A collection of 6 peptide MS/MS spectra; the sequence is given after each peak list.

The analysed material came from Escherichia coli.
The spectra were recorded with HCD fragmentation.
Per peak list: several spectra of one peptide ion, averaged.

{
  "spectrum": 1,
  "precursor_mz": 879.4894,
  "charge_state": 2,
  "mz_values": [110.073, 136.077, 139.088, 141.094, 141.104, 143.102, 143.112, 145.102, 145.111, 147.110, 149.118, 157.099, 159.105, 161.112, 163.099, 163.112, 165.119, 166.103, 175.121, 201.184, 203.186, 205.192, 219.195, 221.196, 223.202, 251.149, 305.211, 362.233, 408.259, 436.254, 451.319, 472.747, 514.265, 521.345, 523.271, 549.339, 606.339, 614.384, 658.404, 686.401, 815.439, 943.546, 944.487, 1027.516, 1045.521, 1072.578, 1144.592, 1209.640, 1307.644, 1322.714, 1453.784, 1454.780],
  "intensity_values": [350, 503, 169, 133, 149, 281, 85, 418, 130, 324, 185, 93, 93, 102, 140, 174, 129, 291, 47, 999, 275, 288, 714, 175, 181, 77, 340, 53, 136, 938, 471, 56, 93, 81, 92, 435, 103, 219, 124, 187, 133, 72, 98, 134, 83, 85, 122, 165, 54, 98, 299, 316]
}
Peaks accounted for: y1 +K[+304.2054] = 451.319 | y2 +Y = 614.384 | y5 +ETV = 943.546 | y6 +E = 1072.578 | y7 +H = 1209.640 | y8 +L = 1322.714 | b1 +[+304.2054]-M = 436.254 | b2 +L = 549.339 | b3 +H = 686.401 | b4 +E = 815.439 | b5 +E = 944.487 | b5++ = 472.747 | b6 +T = 1045.521 | b6++ = 523.271 | b7 +V = 1144.592 | b8 +Y = 1307.644 | b6-H2O = 1027.516 | b6-H2O++ = 514.265 | a1 = 408.259 | a2 = 521.345 | a3 = 658.404 | internal LH = 251.149 | immonium H = 110.073 | immonium Y = 136.077 | whole tag = 305.211
Call: [+304.2054]-MLHEETVYK[+304.2054] - 0.99
Calculated mass: 1756.9643 Da

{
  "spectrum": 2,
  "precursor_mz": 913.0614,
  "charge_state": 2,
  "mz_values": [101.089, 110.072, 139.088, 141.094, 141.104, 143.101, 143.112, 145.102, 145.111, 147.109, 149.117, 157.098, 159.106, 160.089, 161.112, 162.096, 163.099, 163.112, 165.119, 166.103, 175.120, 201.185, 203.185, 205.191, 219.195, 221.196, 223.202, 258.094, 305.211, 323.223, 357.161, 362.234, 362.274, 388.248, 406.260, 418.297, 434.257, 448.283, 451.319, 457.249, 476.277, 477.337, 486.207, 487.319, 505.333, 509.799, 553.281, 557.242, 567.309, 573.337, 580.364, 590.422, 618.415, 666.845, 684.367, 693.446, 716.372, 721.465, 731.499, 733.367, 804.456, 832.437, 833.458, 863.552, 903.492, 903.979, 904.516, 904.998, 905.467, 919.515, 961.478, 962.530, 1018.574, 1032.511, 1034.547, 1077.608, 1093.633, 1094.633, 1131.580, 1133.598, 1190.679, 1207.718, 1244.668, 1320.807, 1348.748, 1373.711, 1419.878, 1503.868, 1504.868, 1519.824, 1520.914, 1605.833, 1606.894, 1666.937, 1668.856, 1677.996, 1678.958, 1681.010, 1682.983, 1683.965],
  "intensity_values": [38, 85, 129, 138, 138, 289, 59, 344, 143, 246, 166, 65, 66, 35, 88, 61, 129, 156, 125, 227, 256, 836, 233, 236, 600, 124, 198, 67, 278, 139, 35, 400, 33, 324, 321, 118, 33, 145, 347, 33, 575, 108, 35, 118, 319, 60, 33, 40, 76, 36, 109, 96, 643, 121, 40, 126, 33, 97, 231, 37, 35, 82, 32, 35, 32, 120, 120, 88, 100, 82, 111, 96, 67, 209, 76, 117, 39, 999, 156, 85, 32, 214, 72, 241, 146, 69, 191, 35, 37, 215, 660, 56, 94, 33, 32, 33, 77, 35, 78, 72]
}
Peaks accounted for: y1 +R = 175.120 | y3 +NK[+304.2054] = 721.465 | y6 +PFE = 1094.633 | y7 +I = 1207.718 | y8 +L = 1320.807 | y9 +V = 1419.878 | b1 +[+304.2054]-T = 406.260 | b2 +V = 505.333 | b3 +L = 618.415 | b4 +I = 731.499 | y6-NH3 = 1077.608 | y7-NH3 = 1190.679 | b2-H2O = 487.319 | a2 = 477.337 | a3 = 590.422 | whole tag = 305.211
Call: [+304.2054]-TVLIPFENK[+304.2054]R - 0.99
Calculated mass: 1824.1083 Da

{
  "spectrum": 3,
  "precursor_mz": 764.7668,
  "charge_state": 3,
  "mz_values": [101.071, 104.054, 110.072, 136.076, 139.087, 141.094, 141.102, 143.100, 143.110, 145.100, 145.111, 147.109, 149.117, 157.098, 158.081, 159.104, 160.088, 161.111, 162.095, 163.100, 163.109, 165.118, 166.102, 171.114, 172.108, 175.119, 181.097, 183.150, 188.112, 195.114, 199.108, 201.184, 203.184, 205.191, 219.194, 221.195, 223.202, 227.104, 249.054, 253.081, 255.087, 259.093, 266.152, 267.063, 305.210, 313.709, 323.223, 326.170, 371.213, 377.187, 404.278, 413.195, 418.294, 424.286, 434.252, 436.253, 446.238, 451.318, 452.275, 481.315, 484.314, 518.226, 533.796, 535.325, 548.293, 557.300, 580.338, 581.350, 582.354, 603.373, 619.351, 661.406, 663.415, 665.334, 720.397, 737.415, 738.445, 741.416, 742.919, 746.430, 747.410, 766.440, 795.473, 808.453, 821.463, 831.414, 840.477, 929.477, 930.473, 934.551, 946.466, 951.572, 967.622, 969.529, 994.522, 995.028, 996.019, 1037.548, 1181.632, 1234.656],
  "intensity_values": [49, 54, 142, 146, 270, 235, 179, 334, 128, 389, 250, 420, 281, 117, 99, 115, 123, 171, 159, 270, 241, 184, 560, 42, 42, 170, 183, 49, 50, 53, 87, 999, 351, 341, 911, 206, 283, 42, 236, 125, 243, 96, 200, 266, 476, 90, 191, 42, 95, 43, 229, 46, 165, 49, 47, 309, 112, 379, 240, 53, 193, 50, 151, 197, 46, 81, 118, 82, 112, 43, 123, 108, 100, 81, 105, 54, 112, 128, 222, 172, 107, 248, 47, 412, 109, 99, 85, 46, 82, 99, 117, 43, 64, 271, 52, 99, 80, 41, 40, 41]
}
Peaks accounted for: y1 +K[+304.2054] = 451.318 | y2 +M = 582.354 | y4 +PE = 808.453 | b1 +[+304.2054]-M = 436.253 | b2 +V = 535.325 | b3 +K[+304.2054] = 967.622 | b3++ = 484.314 | b8++ = 742.919 | immonium M = 104.054 | whole tag = 305.210
Call: [+304.2054]-MVK[+304.2054]PGTFDPEMK[+304.2054] - 0.90
Calculated mass: 2291.2786 Da

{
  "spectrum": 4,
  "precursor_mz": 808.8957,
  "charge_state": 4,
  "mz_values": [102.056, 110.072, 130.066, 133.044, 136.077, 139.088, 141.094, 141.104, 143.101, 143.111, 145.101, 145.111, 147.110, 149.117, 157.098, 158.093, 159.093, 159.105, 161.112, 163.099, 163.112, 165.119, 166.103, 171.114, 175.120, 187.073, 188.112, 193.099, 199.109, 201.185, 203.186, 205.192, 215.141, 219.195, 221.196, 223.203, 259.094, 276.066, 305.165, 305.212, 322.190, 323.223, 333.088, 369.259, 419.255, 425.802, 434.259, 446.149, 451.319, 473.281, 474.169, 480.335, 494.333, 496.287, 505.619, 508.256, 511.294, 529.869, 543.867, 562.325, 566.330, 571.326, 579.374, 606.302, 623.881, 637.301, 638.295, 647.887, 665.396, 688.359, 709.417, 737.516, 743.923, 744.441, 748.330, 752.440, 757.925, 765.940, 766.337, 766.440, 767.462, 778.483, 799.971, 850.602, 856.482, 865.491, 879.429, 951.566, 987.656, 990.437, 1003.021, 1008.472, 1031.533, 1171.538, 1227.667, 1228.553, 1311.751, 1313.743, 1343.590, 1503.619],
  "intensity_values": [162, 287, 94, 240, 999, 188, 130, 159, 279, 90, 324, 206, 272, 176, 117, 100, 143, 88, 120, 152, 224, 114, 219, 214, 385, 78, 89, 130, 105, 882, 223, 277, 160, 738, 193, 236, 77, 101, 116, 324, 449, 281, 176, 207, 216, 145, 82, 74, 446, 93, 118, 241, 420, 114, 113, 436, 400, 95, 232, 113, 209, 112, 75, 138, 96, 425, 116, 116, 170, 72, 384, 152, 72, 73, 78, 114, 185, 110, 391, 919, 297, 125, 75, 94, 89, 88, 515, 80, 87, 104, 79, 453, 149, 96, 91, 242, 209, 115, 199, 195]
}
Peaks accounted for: y1 +R = 175.120 | y2 +F = 322.190 | y4 +GE = 508.256 | y5 +E = 637.301 | y6 +E = 766.337 | y7 +I = 879.429 | y8 +E = 1008.472 | y9 +Y = 1171.538 | y10 +G = 1228.553 | y11 +D = 1343.590 | y12 +C[+57.0215] = 1503.619 | b1 +[+304.2054]-K[+304.2054] = 737.516 | b1++ = 369.259 | b2 +L = 850.602 | b2++ = 425.802 | b3 +H = 987.656 | b3++ = 494.333 | b4++ +V = 543.867 | b5++ +C[+57.0215] = 623.881 | b7++ +GN = 709.417 | b7+++ = 473.281 | b8++ +N = 766.440 | b8+++ = 511.294 | b10++ +PT = 865.491 | b12++ +C[+57.0215]D = 1003.021 | b13++ +G = 1031.533 | y1-NH3 = 158.093 | y2-NH3 = 305.165 | y6-H2O = 748.330 | b8-NH3++ = 757.925 | b10-H2O++ = 856.482 | internal PT-CO = 171.114 | internal EG = 187.073 | internal PT = 199.109 | internal EE = 259.094 | internal C[+57.0215]D = 276.066 | internal C[+57.0215]DG = 333.088 | internal C[+57.0215]GNN = 446.149 | internal PTC[+57.0215]D = 474.169 | immonium E = 102.056 | immonium H = 110.072 | immonium C(cam) = 133.044 | immonium Y = 136.077 | whole tag = 305.212 | y5 M+1 = 638.295
Call: [+304.2054]-K[+304.2054]LHVC[+57.0215]GNNPTC[+57.0215]DGYEIEEGEFR - 0.99
Calculated mass: 3231.5539 Da

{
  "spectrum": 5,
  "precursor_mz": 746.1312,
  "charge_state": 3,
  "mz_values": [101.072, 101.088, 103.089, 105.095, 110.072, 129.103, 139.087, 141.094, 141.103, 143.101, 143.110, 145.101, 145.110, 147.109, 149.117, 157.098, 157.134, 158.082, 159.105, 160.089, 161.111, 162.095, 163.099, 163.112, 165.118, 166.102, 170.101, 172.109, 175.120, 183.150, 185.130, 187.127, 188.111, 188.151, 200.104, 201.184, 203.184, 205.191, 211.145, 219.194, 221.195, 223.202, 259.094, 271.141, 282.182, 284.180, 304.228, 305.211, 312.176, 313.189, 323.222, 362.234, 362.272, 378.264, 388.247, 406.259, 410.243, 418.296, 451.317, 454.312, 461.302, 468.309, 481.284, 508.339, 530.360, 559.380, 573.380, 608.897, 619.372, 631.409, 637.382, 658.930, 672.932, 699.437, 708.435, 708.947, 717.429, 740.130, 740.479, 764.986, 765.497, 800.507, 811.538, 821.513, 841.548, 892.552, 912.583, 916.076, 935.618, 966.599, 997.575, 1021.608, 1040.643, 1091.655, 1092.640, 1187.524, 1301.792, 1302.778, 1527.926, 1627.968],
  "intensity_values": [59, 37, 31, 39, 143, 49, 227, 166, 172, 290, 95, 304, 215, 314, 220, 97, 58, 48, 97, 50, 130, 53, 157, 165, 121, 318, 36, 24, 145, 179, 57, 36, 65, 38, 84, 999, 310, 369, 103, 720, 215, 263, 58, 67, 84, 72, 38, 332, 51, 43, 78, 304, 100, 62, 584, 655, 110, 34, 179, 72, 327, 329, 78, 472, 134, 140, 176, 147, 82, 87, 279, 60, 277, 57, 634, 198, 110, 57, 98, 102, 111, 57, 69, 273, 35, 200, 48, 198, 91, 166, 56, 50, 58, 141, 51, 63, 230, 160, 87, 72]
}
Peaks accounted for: y1 +K[+304.2054] = 451.317 | y2 +G = 508.339 | y3 +E = 637.382 | y4 +A = 708.435 | y5 +L = 821.513 | y6 +A = 892.552 | y8 +AQ = 1091.655 | y10 +PI = 1301.792 | y12++ +PK[+304.2054] = 916.076 | b1 +[+304.2054]-T = 406.259 | b3 +PK[+304.2054] = 935.618 | b3++ = 468.309 | b5++ +PI = 573.380 | b6++ +A = 608.897 | b7++ +Q = 672.932 | b9++ +AL = 764.986 | b10++ +A = 800.507 | y3-H2O = 619.372 | b8-H2O++ = 699.437 | a1 = 378.264 | p-H2O+++ = 740.130 | internal AQA = 271.141 | internal PIA = 282.182 | internal IAQ = 313.189 | internal PIAQ = 410.243 | internal PIAQA = 481.284 | internal PK[+304.2054]PIA = 811.538 | immonium Q = 101.072 | whole tag = 305.211 | b9++ M+1 = 765.497 | y8 M+1 = 1092.640 | y10 M+1 = 1302.778
Call: [+304.2054]-TPK[+304.2054]PIAQALAEGK[+304.2054] - 0.99
Calculated mass: 2235.3719 Da

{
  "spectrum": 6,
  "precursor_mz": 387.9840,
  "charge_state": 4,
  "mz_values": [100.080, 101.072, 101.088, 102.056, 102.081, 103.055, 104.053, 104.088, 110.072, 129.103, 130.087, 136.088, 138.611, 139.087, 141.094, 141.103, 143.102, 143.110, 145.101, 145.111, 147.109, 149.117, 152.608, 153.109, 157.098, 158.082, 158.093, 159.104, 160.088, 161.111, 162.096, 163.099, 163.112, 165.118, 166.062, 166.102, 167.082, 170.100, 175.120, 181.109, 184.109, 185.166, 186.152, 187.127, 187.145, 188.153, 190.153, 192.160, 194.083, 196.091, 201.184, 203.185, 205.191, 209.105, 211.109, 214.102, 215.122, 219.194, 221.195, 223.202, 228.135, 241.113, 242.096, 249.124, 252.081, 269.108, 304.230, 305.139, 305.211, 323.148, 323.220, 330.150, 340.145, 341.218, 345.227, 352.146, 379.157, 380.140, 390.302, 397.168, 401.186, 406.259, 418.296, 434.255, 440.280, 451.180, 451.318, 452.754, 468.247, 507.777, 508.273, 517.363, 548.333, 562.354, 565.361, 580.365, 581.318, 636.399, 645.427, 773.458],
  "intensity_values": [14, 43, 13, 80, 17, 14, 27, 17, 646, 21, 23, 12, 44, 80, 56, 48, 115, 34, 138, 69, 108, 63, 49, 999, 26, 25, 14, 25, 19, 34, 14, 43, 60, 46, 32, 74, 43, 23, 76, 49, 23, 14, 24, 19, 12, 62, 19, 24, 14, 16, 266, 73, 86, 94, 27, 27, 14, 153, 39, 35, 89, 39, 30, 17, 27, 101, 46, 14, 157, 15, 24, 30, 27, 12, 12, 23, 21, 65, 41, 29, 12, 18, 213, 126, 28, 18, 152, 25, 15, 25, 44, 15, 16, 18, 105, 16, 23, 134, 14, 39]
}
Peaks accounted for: y1 +K[+304.2054] = 451.318 | y2 +N = 565.361 | y3 +A = 636.399 | y4 +H = 773.458 | y5++ +M = 452.754 | b1 +[+304.2054]-I = 418.296 | b2 +V = 517.363 | b3 +Q = 645.427 | y2-NH3 = 548.333 | y6-NH3++ = 508.273 | a1 = 390.302 | internal HAN = 323.148 | internal MHA = 340.145 | internal QMH = 397.168 | immonium Q = 101.072 | immonium M = 104.053 | immonium H = 110.072 | whole tag = 305.211
Call: [+304.2054]-IVQMHANK[+304.2054] - 0.99
Calculated mass: 1547.9067 Da